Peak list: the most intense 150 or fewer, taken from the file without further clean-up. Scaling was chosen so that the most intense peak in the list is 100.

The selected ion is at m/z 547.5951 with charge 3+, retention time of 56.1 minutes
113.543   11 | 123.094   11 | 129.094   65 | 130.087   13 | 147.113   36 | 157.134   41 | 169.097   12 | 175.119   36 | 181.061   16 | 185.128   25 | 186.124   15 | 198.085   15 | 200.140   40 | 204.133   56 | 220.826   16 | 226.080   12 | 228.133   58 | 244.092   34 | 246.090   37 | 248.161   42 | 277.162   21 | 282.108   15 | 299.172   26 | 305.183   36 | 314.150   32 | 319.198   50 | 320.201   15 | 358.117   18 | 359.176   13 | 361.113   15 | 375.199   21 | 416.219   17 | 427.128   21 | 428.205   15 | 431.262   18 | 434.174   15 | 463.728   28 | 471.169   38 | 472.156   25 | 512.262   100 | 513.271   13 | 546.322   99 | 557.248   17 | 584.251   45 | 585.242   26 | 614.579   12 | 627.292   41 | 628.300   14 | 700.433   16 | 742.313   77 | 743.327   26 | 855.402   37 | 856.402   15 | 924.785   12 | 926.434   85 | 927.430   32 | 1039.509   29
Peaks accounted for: 175.119 y_1, 375.199 y_3, 512.262 y_4, 627.292 y_5, 314.150 y_5 2+, 742.313 y_6, 855.402 y_7, 428.205 y_7 2+, 926.434 y_8, 463.728 y_8 2+, 1039.509 y_9, 244.092 b_2, 226.080 b_2-H2O, 471.169 b_4-H2O, 472.156 b_4-NH3, 584.251 b_5-H2O, 585.242 b_5-NH3, 157.134 internal IA-CO, 185.128 internal IA, 200.140 internal NI-CO, 228.133 internal NI, 246.090 internal MN, 359.176 internal MNI, 628.300 y_5 iso1, 856.402 y_7 iso1, 927.430 y_8 iso1
Peptide call: QDMNIIAIDDHAER [99%]
Formula: C67H109N21O25S
Monoisotopic mass: 1639.7624 Da
Precursor error: +0.6 ppm
Share of listed intensity explained: 55%
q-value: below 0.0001
Order not fixed by the main ion series: Q1-D2, M3-I5, A12-E13

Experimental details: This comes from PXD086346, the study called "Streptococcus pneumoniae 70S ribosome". The biological material was derived from Streptococcus pneumoniae TIGR4. Experimental condition: strain: TIGR4; material: purified 70S ribosome; genotype: wild type; extract: in-gel trypsin digest, three gel slices. Proteins were proteolysed with trypsin. The mass spectrometer was Q Exactive HF.